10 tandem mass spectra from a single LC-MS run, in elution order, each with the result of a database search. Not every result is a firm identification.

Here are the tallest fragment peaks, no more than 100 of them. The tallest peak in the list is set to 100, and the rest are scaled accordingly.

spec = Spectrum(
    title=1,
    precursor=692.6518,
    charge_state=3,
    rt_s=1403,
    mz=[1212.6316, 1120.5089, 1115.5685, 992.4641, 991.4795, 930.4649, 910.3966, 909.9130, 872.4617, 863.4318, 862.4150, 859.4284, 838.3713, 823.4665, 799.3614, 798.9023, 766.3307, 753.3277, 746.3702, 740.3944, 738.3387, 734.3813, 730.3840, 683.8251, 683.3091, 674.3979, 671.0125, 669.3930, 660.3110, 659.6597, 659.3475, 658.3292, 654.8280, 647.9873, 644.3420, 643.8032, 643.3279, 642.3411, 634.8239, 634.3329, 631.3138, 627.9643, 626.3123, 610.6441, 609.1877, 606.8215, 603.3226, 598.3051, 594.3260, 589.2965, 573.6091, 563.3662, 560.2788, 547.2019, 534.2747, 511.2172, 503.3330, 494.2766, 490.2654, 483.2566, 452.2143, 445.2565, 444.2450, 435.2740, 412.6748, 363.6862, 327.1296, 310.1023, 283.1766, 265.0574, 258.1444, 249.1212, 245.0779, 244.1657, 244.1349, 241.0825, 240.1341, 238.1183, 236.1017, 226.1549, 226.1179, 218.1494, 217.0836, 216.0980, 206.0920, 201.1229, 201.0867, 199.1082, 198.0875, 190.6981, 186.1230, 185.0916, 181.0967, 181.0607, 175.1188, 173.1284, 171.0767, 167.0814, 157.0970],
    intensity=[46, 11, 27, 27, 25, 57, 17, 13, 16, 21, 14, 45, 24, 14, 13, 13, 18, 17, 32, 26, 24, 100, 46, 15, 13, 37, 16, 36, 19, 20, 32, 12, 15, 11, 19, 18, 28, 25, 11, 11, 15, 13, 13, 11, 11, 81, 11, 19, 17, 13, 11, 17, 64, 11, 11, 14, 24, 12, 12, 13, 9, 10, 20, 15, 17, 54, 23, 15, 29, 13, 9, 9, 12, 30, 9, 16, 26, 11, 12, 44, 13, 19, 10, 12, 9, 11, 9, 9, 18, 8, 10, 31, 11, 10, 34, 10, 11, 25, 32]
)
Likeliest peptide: S[Phospho]PSQEPSAPGKAEAVGEQAR
Match confidence: 80%
Alternatives: SPS[Phospho]QEPSAPGKAEAVGEQAR 15%
Localization is not certain.
Assignments under the best match: 734.3813 (y(15)++) | 606.8215 (y(12)++) | 560.2788 (y(5)) | 930.4649 (y(9)) | 1212.6316 (y(12)) | 730.3840 (y(7)) | 859.4284 (y(8)) | 175.1188 (y(1)) | 659.3475 (y(6)) | 283.1766 (internal-PGK) | 642.3411 (y(13)++) | 167.0814 (b(2)-H3PO4) | 598.3051 (y(12)-NH3++) | 660.3110 (b(14)-H3PO4++) | 766.3307 (b(8)-H3PO4) | 511.2172 (b(5)-H3PO4) | 483.2566 (internal-PGKAE) | 265.0574 (b(2)) | 798.9023 (y(16)++) | 226.1179 (internal-APG) | 609.1877 (b(5))

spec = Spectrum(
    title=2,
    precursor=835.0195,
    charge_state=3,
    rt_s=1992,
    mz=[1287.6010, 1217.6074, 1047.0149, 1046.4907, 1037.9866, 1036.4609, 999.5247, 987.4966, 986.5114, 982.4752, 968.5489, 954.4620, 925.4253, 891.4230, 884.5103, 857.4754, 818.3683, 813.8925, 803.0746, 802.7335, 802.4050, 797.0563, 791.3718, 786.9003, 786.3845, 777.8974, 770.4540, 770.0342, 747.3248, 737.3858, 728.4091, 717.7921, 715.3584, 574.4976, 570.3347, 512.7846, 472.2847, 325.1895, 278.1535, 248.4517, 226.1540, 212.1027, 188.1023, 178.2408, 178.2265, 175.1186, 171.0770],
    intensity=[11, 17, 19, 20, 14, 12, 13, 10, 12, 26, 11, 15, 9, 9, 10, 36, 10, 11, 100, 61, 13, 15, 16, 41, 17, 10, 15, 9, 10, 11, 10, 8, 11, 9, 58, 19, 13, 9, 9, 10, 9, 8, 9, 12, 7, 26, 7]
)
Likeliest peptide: NT[Phospho]QGGHS[Phospho]RNSSGSSESSLPNLAR
Match confidence: 20%
Alternatives: NT[Phospho]QGGHSRNSS[Phospho]GSSESSLPNLAR 20%; NT[Phospho]QGGHSRNS[Phospho]SGSSESSLPNLAR 15%; NTQGGHS[Phospho]RNSS[Phospho]GSSESSLPNLAR 10%
Localization is not certain.
Assignments under the best match: 570.3347 (y(5)) | 857.4754 (y(8)) | 175.1186 (y(1)) | 1217.6074 (y(12)) | 770.4540 (y(7)) | 986.5114 (y(9)) | 1287.6010 (y(13)-NH3)

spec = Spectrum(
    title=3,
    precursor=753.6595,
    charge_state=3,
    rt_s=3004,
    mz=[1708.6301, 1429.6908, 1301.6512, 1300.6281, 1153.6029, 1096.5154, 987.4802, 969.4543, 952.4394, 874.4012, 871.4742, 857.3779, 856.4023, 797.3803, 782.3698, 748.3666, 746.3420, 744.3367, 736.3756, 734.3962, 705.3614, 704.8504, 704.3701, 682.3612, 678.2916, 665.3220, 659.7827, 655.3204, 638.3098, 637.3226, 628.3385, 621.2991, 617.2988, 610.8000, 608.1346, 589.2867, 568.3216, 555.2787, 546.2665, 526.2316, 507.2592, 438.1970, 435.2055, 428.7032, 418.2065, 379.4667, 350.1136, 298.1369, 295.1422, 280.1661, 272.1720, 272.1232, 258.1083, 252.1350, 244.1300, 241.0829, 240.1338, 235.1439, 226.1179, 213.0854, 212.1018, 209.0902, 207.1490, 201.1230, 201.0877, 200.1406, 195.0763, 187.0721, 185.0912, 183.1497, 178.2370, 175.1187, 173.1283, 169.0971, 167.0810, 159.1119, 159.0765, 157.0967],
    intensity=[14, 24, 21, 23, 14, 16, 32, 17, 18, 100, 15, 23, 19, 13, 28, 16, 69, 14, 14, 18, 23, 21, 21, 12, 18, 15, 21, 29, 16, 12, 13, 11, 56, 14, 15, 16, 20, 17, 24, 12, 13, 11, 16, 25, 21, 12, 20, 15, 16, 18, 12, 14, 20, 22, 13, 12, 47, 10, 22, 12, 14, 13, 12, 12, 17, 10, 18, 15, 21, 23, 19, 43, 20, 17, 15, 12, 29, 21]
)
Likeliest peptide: ASVGDSSQEFS[Phospho]PIQEAQQDR
Match confidence: 95%
Chemical formula: C89H140N27O40P
Precursor mass error: +3.5 ppm
Assignments: 874.4012 (y(7)) | 746.3420 (y(6)) | 617.2988 (y(5)) | 240.1338 (b(3)-H2O) | 175.1187 (y(1)) | 987.4802 (y(8)) | 159.0765 (b(2)) | 428.7032 (y(7)-H2O++) | 546.2665 (y(4)) | 857.3779 (y(7)-NH3) | 1300.6281 (y(11)-H3PO4) | 226.1179 (internal-SVG-H2O) | 418.2065 (y(3)) | 272.1232 (internal-VGD) | 244.1300 (internal-SVG)

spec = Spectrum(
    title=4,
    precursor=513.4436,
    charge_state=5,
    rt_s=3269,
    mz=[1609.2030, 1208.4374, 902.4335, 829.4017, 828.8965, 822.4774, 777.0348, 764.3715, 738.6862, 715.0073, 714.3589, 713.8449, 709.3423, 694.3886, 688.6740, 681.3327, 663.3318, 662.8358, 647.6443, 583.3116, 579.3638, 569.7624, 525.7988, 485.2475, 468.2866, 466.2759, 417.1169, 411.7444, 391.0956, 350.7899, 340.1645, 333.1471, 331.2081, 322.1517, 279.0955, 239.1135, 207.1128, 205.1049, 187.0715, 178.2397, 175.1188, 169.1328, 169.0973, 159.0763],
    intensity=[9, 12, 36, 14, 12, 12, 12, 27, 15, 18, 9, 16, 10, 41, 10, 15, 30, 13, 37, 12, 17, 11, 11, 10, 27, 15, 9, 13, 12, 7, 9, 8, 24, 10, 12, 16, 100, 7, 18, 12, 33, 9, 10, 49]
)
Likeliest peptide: AYDATTHFETTC[Carbamidomethyl]DDIKDIYKR
Match confidence: 99%
Chemical formula: C111H167N29O39S
Precursor mass error: +4.7 ppm
Assignments: 207.1128 (a(2)) | 159.0763 (internal-DA-CO) | 694.3886 (y(5)) | 647.6443 (y(15)+++) | 902.4335 (y(14)++) | 175.1188 (y(1)) | 663.3318 (y(10)++) | 764.3715 (y(12)++) | 468.2866 (y(7)++) | 187.0715 (internal-DA) | 715.0073 (y(17)+++) | 579.3638 (y(4)) | 713.8449 (y(11)++) | 239.1135 (internal-TH) | 738.6862 (y(18)+++) | 681.3327 (y(16)+++) | 466.2759 (y(3)) | 829.4017 (y(13)++ M+1) | 411.7444 (y(6)++) | 777.0348 (y(19)+++) | 583.3116 (y(9)++) | 822.4774 (y(6)) | 279.0955 (internal-YD) | 828.8965 (y(13)++) | 525.7988 (y(8)++)

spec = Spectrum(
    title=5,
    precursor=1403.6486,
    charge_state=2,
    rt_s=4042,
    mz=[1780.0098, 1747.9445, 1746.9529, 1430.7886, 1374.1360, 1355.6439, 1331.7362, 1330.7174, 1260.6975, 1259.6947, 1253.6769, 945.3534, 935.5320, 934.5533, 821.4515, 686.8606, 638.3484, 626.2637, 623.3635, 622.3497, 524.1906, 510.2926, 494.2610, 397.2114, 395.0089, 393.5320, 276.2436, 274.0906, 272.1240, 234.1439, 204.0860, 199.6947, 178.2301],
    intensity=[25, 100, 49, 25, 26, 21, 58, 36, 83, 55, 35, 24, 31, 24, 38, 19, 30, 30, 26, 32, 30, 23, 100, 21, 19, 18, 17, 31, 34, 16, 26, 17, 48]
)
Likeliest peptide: GDVMSTAC[Carbamidomethyl]GT[Phospho]PGYVAPEVLAQKPYSK
Match confidence: 40%
Alternatives: GDVMS[Phospho]TAC[Carbamidomethyl]GTPGYVAPEVLAQKPYSK 30%; GDVMST[Phospho]AC[Carbamidomethyl]GTPGYVAPEVLAQKPYSK 15%
Localization is not certain.
Assignments under the best match: 1747.9445 (y(16) M+1) | 494.2610 (y(4)) | 1260.6975 (y(11) M+1) | 1259.6947 (y(11)) | 1746.9529 (y(16)) | 821.4515 (y(7)) | 1330.7174 (y(12)) | 272.1240 (b(3)) | 622.3497 (y(5)) | 638.3484 (internal-PEVLAQ) | 934.5533 (y(8)) | 510.2926 (internal-PEVLA) | 397.2114 (y(3)) | 234.1439 (y(2))

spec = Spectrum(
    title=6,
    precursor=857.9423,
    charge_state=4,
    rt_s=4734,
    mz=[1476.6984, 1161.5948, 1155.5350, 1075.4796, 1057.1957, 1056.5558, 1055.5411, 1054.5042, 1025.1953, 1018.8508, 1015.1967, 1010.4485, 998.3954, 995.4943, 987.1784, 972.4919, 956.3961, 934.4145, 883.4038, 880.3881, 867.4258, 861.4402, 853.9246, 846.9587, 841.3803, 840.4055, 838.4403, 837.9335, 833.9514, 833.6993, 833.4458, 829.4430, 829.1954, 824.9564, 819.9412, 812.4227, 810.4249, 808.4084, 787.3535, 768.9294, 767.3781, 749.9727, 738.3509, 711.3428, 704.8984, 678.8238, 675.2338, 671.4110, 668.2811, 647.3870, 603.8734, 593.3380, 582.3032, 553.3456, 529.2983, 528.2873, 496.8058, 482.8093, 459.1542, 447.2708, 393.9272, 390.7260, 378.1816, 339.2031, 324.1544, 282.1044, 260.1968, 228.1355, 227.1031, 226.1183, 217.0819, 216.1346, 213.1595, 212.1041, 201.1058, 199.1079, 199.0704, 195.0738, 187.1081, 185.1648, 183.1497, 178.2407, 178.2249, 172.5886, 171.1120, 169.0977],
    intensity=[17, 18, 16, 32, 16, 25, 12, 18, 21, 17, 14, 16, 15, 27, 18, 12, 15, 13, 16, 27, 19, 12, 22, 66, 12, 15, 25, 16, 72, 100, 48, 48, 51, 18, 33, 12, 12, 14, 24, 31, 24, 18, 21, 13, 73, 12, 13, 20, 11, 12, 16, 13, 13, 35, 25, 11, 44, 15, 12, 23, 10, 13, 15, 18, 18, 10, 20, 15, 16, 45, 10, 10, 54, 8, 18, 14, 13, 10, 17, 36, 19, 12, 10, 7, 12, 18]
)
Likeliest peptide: RRPTPATLVLTSDQSS[Phospho]PEIDEDRIPNSLLK
Match confidence: 75%
Alternatives: RRPTPATLVLTSDQS[Phospho]SPEIDEDRIPNSLLK 15%
Localization is not certain.
Assignments under the best match: 833.6993 (precursor-H3PO4++++ M+1) | 704.8984 (b(13)++) | 833.9514 (precursor-H3PO4++++ M+2) | 846.9587 (b(16)-H3PO4++) | 833.4458 (precursor-H3PO4++++) | 496.8058 (b(9)++) | 553.3456 (b(10)++) | 819.9412 (y(14)++) | 768.9294 (b(14)++) | 447.2708 (b(8)++) | 260.1968 (y(2)) | 671.4110 (y(6)) | 1476.6984 (b(26)-NH3++) | 603.8734 (b(11)++) | 1057.1957 (b(28)+++) | 390.7260 (b(7)++) | 647.3870 (b(12)++)

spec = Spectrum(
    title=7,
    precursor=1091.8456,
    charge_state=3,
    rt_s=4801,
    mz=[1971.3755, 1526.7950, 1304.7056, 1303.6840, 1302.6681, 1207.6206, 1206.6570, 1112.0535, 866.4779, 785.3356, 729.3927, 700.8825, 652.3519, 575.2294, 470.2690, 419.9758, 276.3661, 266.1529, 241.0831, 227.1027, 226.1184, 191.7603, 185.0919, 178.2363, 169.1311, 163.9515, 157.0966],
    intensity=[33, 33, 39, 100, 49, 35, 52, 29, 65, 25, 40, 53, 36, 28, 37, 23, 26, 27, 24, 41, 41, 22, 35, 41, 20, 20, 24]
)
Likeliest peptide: SPGAFDMSGVGGSLAESVGS[Phospho]PPPAATPTPTPPTR
Match confidence: 40%
Alternatives: SPGAFDMS[Phospho]GVGGSLAESVGSPPPAATPTPTPPTR 10%; S[Phospho]PGAFDMSGVGGSLAESVGSPPPAATPTPTPPTR 5%
Localization is not certain.
Assignments under the best match: 1303.6840 (y(13)) | 866.4779 (y(8)) | 700.8825 (y(14)++) | 1206.6570 (y(12)) | 226.1184 (internal-PGA) | 470.2690 (y(4)) | 652.3519 (y(13)++) | 185.0919 (b(2)) | 1526.7950 (y(16)-H3PO4) | 157.0966 (a(2))

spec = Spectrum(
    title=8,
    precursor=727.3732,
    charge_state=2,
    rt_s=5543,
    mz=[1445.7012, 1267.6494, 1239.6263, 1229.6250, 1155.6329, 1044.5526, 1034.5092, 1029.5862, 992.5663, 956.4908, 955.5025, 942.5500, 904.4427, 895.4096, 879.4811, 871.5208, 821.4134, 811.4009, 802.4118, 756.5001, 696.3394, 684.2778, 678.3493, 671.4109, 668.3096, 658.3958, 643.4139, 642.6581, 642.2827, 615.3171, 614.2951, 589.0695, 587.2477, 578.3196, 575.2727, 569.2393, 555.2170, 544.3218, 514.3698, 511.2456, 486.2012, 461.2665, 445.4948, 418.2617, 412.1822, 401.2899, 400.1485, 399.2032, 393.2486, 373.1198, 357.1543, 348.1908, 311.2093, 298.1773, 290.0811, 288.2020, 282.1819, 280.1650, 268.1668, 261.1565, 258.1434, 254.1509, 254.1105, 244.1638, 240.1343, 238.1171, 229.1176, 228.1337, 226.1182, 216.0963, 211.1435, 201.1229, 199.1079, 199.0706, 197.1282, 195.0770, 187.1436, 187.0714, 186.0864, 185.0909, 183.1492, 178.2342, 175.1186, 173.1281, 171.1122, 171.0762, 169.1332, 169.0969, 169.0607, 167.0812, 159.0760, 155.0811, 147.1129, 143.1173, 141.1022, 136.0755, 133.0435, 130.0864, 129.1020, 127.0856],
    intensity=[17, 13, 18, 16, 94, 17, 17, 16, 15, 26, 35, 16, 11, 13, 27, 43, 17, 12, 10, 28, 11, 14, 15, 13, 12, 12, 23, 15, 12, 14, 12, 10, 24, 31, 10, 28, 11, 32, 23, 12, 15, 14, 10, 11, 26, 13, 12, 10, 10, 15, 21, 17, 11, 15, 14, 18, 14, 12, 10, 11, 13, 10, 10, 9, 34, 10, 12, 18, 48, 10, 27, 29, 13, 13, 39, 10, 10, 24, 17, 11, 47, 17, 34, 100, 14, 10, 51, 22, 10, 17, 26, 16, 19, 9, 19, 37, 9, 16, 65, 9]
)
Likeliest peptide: SLGS[Phospho]SADLELLLR
Match confidence: 95%
Chemical formula: C59H105N16O24P
Precursor mass error: +6.4 ppm
Assignments: 173.1281 (a(2)) | 1155.6329 (y(11)-H3PO4) | 871.5208 (y(7)) | 240.1343 (b(3)-H2O) | 175.1186 (y(1)) | 578.3196 (y(11)-H3PO4++) | 201.1229 (b(2)) | 756.5001 (y(6)) | 514.3698 (y(4)) | 643.4139 (y(5)) | 288.2020 (y(2)) | 1029.5862 (y(9)) | 942.5500 (y(8)) | 258.1434 (b(3)) | 401.2899 (y(3))

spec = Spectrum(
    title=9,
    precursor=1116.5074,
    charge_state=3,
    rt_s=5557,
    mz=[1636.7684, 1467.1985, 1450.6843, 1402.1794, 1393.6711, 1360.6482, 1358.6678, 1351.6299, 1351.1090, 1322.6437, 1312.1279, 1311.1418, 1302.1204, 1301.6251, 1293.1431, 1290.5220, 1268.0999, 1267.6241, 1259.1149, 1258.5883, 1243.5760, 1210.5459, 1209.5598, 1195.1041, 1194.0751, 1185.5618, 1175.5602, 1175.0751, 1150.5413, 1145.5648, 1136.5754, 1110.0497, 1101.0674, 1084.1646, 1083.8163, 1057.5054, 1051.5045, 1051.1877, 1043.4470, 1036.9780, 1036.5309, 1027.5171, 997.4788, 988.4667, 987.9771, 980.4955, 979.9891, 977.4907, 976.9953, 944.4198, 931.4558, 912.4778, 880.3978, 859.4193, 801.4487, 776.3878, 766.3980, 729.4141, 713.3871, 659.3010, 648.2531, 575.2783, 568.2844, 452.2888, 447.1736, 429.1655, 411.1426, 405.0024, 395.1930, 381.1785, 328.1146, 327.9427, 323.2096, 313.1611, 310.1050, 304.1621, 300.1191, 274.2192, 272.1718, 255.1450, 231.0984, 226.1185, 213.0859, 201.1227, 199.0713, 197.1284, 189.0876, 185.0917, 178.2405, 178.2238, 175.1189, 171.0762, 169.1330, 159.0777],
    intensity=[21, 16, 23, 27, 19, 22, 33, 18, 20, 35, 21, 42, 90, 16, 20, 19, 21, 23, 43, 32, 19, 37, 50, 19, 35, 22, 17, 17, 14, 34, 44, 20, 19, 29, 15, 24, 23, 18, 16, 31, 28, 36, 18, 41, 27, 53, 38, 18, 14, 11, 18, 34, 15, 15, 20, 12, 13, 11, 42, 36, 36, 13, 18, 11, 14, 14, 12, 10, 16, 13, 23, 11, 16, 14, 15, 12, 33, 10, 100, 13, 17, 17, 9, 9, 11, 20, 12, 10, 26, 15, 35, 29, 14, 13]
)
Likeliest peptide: STEESLSEDAFTESELS[Phospho]PIREELLSSEPR
Match confidence: 85%
Alternatives: STEESLSEDAFTES[Phospho]ELSPIREELLSSEPR 15%
Localization is not certain.
Chemical formula: C137H220N35O60P
Precursor mass error: +0.8 ppm
Assignments under the best match: 272.1718 (y(2)) | 1302.1204 (y(23)-H3PO4++) | 1136.5754 (y(20)-H3PO4++) | 713.3871 (y(12)++) | 1027.5171 (y(18)-H3PO4++) | 175.1189 (y(1)) | 1194.0751 (y(21)-H3PO4++) | 912.4778 (y(8)-H2O) | 1358.6678 (y(24)-H3PO4++) | 300.1191 (b(3)-H2O) | 171.0762 (b(2)-H2O) | 1402.1794 (y(25)-H3PO4++) | 1185.5618 (y(20)++) | 801.4487 (y(7)) | 1351.1090 (y(23)++) | 1101.0674 (y(19)-H3PO4++) | 977.4907 (y(17)-H3PO4++ M+1) | 429.1655 (b(4)-H2O) | 447.1736 (b(4)) | 976.9953 (y(17)-H3PO4++) | 255.1450 (y(2)-NH3) | 575.2783 (y(5)) | 189.0876 (b(2))

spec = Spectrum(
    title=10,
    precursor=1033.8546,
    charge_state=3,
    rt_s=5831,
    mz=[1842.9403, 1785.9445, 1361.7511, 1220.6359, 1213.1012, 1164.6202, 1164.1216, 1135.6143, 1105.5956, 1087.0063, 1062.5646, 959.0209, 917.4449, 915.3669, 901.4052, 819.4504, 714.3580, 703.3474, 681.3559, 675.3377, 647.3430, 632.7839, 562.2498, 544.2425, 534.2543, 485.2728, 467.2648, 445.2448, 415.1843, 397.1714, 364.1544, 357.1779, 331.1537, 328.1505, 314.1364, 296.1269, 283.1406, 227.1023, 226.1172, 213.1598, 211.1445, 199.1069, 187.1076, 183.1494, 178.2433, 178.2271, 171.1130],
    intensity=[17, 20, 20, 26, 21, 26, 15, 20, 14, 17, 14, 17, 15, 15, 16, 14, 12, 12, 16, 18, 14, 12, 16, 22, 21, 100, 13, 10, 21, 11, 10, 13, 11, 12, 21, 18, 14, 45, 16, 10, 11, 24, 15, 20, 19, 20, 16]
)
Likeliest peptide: TPESFLGPNAALVDLDSLVSRPGPT[Phospho]PPGSK
Match confidence: 75%
Alternatives: TPESFLGPNAALVDLDSLVS[Phospho]RPGPTPPGSK 10%
Localization is not certain.
Assignments under the best match: 485.2728 (y(5)) | 227.1023 (internal-PE) | 1164.6202 (y(24)-H3PO4++ M+1) | 199.1069 (b(2)) | 544.2425 (b(5)-H2O) | 314.1364 (internal-PES) | 534.2543 (a(5)) | 1213.1012 (y(24)++) | 415.1843 (b(4)) | 1361.7511 (y(14)-H3PO4) | 1135.6143 (y(23)-H3PO4++) | 296.1269 (internal-PES-H2O) | 675.3377 (b(6)) | 959.0209 (y(19)-H3PO4++) | 171.1130 (a(2)) | 562.2498 (b(5)) | 1164.1216 (y(24)-H3PO4++) | 187.1076 (internal-VS) | 647.3430 (a(6)) | 1062.5646 (y(11)-H3PO4) | 283.1406 (internal-PNA) | 819.4504 (y(9)-H3PO4) | 467.2648 (y(5)-H2O) | 328.1505 (b(3)) | 714.3580 (b(7)-H2O) | 397.1714 (b(4)-H2O) | 213.1598 (internal-LV)

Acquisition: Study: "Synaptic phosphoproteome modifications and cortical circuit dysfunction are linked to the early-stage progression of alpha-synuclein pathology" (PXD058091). The sample material stems from Mus musculus. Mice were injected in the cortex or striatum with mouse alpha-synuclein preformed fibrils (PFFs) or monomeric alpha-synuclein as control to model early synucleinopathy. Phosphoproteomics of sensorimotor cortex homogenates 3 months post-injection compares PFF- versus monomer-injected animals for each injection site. Conditions of this sample: strain: C57; material: sensorimotor cortex homogenate; treatment: alpha-synuclein preformed fibrils; time: 3 months post-injection; extract: phosphopeptide enrichment (PolyMAC). Protease: trypsin. Mass spectrometer Orbitrap Fusion Lumos, fragmentation HCD.